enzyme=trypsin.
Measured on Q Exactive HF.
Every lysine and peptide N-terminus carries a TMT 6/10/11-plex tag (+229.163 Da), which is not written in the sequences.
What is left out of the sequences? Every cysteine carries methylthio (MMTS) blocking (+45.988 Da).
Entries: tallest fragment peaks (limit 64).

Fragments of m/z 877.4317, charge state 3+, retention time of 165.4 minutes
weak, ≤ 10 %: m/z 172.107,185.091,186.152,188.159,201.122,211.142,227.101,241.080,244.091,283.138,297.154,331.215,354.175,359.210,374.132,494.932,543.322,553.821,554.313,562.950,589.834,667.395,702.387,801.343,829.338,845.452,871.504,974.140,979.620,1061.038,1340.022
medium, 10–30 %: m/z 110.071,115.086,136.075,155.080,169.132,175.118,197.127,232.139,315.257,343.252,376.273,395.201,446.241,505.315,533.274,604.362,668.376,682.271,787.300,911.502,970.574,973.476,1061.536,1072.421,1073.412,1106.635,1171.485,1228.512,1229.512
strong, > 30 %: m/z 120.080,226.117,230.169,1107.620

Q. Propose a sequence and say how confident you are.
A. ESSCFQDVGPQAPVGSVYQK
Confidence: 99%

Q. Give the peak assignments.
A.
376.273 y1 +K
667.395 y3 +YQ
1106.635 y8
553.821 y8++
359.210 b1 +E
446.241 b2 +S
533.274 b3 +S
682.271 b4 +C
829.338 b5 +F
1072.421 b7 +QD
1171.485 b8 +V
1228.512 b9 +G
331.215 a1
801.343 a5
283.138 internal GPQ
297.154 internal PQA
354.175 internal GPQA
120.080 immonium F
136.075 immonium Y
230.169 whole tag
1229.512 b9 13C

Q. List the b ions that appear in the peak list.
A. b1, b2, b3, b4, b5, b7, b8 and b9.

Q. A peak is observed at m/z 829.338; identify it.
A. The peak at m/z 829.338 comes from b5, that is, the first 5 residues (ESSCF), charge 1+.

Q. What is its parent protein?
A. Drebrin-like protein (Dbnl, Q9JHL4, Rattus norvegicus), residues 145 to 164.

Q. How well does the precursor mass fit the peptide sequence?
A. The theoretical value, m/z 877.4380, yields a relative error of -7.2 ppm.